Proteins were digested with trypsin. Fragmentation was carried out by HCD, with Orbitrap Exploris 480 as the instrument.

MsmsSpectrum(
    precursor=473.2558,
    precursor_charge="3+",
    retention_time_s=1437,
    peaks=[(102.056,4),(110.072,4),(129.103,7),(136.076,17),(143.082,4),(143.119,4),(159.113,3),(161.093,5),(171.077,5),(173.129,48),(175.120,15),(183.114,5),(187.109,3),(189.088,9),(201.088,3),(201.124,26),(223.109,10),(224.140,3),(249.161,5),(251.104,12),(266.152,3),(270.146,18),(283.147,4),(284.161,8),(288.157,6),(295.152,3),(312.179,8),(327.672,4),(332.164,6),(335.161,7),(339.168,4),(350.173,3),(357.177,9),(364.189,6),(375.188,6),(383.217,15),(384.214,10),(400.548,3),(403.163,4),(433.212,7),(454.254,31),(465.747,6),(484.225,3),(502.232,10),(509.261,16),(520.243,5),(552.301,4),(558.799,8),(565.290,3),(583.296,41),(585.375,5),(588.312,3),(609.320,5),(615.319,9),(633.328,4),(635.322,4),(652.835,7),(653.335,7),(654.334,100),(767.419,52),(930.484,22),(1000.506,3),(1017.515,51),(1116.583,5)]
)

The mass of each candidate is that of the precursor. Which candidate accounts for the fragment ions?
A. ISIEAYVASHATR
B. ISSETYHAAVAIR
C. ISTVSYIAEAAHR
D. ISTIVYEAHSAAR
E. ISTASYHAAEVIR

C, that is, ISTVSYIAEAAHR.

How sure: 0.99
What each peak is: immonium E 102.056 | immonium H 110.072 | immonium Y 136.076 | int(AA) 143.082 | int(VS-CO) 159.113 | int(ST-CO) 161.093 | int(ST-H2O) 171.077 | a2 173.129 | y1 175.120 | b2-H2O 183.114 | int(VS) 187.109 | int(ST) 189.088 | int(AE) 201.088 | b2 201.124 | int(SY-CO) 223.109 | int(SY) 251.104 | int(STV-H2O) 270.146 | y5-H2O^2 283.147 | b3-H2O 284.161 | int(STV) 288.157 | y2-NH3 295.152 | y2 312.179 | y6^2 327.672 | int(VSY-H2O) 332.164 | int(VSY) 350.173 | int(SYI) 364.189 | int(STVS) 375.188 | y3 383.217 | y7^2 384.214 | y4 454.254 | y8^2 465.747 | y9^2 509.261 | y10^2 558.799 | y5-H2O 565.290 | y5 583.296 | y11^2 609.320 | b6-H2O 633.328 | y12^2 652.835 | y12^2 13C 653.335 | y6 654.334 | y7 767.419 | y8 930.484 | y9 1017.515 | y10 1116.583